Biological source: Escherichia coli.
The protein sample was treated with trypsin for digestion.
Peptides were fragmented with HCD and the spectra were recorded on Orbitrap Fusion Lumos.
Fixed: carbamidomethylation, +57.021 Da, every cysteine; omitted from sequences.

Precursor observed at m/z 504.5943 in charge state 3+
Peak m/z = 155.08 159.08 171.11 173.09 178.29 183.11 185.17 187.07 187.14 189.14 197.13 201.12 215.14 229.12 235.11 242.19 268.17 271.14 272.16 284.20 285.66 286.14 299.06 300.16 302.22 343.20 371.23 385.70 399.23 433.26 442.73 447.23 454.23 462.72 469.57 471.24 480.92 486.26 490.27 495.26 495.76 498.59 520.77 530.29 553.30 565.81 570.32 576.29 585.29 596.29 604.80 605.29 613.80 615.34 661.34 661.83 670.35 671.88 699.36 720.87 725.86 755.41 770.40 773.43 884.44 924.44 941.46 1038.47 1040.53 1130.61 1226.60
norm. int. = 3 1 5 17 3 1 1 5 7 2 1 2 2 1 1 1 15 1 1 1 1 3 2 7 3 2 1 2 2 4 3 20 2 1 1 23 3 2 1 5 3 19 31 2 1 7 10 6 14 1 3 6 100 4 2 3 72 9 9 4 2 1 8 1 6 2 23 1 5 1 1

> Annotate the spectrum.
* 155.08 = b(2)-H2O
* 159.08 = internal-GE-CO
* 171.11 = internal-LG
* 173.09 = b(2)
* 187.07 = internal-GE
* 187.14 = internal-TL-CO
* 189.14 = y(1)
* 197.13 = internal-TL-H2O
* 201.12 = internal-EV-CO
* 215.14 = internal-TL
* 229.12 = internal-EV
* 268.17 = b(3)-H2O
* 271.14 = internal-VGN
* 272.16 = internal-TLG
* 285.66 = y(4)++
* 286.14 = internal-GEV
* 300.16 = internal-LGE
* 302.22 = y(2)
* 343.20 = b(4)
* 385.70 = y(6)++
* 399.23 = internal-LGEV
* 433.26 = y(3)
* 442.73 = y(7)++
* 447.23 = y(12)+++
* 454.23 = b(5)-H2O
* 462.72 = y(8)-NH3++
* 471.24 = y(8)++
* 480.92 = y(13)+++
* 498.59 = precursor-H2O+++
* 520.77 = y(9)++
* 553.30 = b(6)-H2O
* 570.32 = y(4)
* 576.29 = y(10)-H2O++
* 585.29 = y(10)++
* 604.80 = y(11)-H2O++
* 605.29 = y(11)-NH3++
* 613.80 = y(11)++
* 661.34 = y(12)-H2O++
* 661.83 = y(12)-NH3++
* 670.35 = y(12)++
* 699.36 = y(5)
* 720.87 = y(13)++
* 770.40 = y(6)
* 884.44 = y(7)
* 924.44 = b(10)-H2O
* 941.46 = y(8)
* 1040.53 = y(9)
* 1226.60 = y(11)

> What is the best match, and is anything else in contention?
ATLGEVGNAEHMLR[Methyl] - fairly high